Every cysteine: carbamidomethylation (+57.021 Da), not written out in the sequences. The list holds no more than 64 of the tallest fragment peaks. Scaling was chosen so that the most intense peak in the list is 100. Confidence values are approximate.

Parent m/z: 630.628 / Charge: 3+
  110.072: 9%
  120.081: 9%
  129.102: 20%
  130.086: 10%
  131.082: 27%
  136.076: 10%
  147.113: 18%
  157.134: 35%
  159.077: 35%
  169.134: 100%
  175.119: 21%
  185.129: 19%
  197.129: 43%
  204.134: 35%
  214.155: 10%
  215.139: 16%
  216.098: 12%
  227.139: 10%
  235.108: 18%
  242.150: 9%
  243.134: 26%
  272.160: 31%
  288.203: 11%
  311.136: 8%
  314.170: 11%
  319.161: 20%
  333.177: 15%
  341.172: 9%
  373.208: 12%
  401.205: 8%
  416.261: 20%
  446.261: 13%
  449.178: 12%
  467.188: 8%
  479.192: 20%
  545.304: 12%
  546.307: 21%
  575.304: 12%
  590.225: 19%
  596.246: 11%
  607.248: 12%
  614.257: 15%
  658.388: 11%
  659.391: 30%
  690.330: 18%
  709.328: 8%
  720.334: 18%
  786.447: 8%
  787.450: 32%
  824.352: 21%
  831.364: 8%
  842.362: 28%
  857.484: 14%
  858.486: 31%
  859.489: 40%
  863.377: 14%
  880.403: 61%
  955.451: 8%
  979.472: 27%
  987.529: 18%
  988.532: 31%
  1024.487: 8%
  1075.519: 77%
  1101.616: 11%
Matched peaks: {"imm(H)": 110.072, "imm(F)": 120.081, "y1-H2O": 129.102, "y1-NH3": 130.086, "y1": 147.113, "y2": 204.134, "y3": 319.161, "b4-H2O": 449.178, "b4": 467.188, "y4": 479.192, "y5-NH3": 590.225, "b5-H2O": 596.246, "y5": 607.248, "b5": 614.257, "b6-H2O": 709.328, "y6": 720.334, "b7-H2O": 824.352, "y7-NH3": 831.364, "b7": 842.362, "b15-H2O^2+": 863.377, "b8": 955.451}
Candidate sequences:
* EAEHFIDLSQIQCN[+0.9840]GK [near certain]
Modifications: deamidation on N14
Theoretical neutral mass: 1888.8625 Da
Backbone bonds with an ion: 10 of 15
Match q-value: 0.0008
Source protein: protein O-GlcNAc transferase (LOC118276516, A0A2H1VIU1)
Position in protein: 632-647
Measured neutral mass: 1888.862 Da
Order not fixed by the main ion series: E1-H4, I6-D7, S9-Q10

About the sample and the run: The study's record names Spodoptera frugiperda and Trichoplusia ni. Recorded for this sample: strain: Sf21; material: cells; extract: tryptic peptides, high pH reversed-phase prefractionated; method: MaxQuant Andromeda peak list, HCD FTMS. Digest: trypsin. Where isotope peaks gave a fragment's charge, it was converted to its singly charged m/z.